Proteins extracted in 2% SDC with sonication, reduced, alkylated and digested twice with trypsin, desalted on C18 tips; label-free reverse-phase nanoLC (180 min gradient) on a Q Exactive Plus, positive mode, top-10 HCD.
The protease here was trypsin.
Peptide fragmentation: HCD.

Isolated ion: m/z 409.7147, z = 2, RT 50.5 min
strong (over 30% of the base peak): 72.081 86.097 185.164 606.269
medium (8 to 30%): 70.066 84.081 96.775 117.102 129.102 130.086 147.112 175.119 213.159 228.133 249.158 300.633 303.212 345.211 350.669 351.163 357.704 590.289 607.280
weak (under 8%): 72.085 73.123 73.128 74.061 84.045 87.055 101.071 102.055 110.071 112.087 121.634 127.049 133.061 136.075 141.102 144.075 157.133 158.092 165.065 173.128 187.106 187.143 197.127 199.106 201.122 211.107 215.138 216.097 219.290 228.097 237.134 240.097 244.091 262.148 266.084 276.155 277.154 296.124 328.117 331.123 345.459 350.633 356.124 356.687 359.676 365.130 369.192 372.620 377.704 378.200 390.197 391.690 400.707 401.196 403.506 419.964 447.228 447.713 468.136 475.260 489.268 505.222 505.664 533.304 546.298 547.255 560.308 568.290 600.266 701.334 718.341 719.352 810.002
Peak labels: 147.112 = y1 +K | 276.155 = y2 +E | 390.197 = y3 +N | 505.222 = y4 +D | 606.269 = y5 +T | 719.352 = y6 +L | 213.159 = b2 +VL | 129.102 = y1-H2O | 130.086 = y1-NH3 | 701.334 = y6-H2O | 185.164 = a2 | 400.707 = precursor-H2O^2+ | 401.196 = precursor-NH3^2+ | 187.143 = int. LT-CO | 197.127 = int. LT-H2O | 215.138 = int. LT | 216.097 = int. NE-CO | 244.091 = int. NE | 331.123 = int. TDN | 72.081 = Imm-V | 74.061 = Imm-T | 84.045 = Imm-E-H2O | 84.081 = Imm-K-NH3 | 86.097 = Imm-L/I | 87.055 = Imm-N | 102.055 = Imm-E
Best match: VLTDNEK [99%]
Elemental formula: C34H59N9O14 | Precursor error: -4.0 ppm | Bond coverage: 6 of 6 | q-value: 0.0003 | Measured neutral mass: 817.415 Da | Order not shown by the fragments: none